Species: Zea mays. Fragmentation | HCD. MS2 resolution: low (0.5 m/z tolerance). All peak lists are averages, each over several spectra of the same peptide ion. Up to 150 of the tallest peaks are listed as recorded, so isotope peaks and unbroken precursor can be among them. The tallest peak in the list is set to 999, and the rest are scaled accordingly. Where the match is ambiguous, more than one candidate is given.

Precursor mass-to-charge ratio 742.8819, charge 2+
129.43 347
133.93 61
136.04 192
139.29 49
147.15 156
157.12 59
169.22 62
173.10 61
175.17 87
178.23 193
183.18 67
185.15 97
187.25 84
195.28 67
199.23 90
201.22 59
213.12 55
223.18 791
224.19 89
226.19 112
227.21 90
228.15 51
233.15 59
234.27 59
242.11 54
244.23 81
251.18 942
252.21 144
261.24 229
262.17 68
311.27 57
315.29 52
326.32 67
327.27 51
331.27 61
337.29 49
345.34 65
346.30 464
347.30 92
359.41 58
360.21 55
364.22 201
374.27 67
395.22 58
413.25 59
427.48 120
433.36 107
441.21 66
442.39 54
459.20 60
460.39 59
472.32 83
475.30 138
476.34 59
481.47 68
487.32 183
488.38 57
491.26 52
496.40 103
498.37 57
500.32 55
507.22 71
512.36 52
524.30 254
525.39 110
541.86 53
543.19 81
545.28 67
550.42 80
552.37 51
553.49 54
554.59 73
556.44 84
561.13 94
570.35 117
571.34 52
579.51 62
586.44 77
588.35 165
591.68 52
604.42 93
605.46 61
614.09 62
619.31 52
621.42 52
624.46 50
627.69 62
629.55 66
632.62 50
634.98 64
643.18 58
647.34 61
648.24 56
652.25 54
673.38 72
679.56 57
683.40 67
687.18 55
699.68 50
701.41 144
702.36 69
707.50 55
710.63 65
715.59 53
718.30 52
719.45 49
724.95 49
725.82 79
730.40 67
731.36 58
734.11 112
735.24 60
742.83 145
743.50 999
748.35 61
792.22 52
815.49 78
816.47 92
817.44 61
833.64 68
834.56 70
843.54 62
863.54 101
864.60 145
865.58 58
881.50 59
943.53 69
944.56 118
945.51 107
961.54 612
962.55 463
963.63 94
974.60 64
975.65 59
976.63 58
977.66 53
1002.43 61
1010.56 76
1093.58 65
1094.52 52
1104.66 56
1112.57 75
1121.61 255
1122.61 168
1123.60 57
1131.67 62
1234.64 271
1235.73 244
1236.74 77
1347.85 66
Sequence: HLIC[+57.0215]PPYETLNK (near certain, 99%)
Modifications: carbamidomethylation on C4; Elemental formula: C67H105N17O19S; Monoisotopic mass: 1483.7493 Da; Explained intensity: 42%; Backbone bonds with an ion: 9 of 11; Order taken from the database: H1-L2, P6-Y7
Assignments: 147.15 is y(1); 261.24 is y(2); 374.27 is y(3); 475.30 is y(4); 604.42 is y(5); 864.60 is y(7); 961.54 is y(8); 1121.61 is y(9); 1234.64 is y(10); 251.18 is b(2); 364.22 is b(3); 524.30 is b(4); 621.42 is b(5); 881.50 is b(7); 1010.56 is b(8); 556.44 is b(9)++; 244.23 is y(2)-NH3; 586.44 is y(5)-H2O; 943.53 is y(8)-H2O; 233.15 is b(2)-H2O; 346.30 is b(3)-H2O; 863.54 is b(7)-H2O; 1093.58 is b(9)-H2O; 223.18 is a(2); 496.40 is a(4); 734.11 is prec-H2O++; 136.04 is imm(Y); 476.34 is y(4) isotope; 525.39 is b(4) isotope; 865.58 is y(7) isotope; 962.55 is y(8) isotope; 1094.52 is b(9)-H2O isotope; 1122.61 is y(9) isotope; 1235.73 is y(10) isotope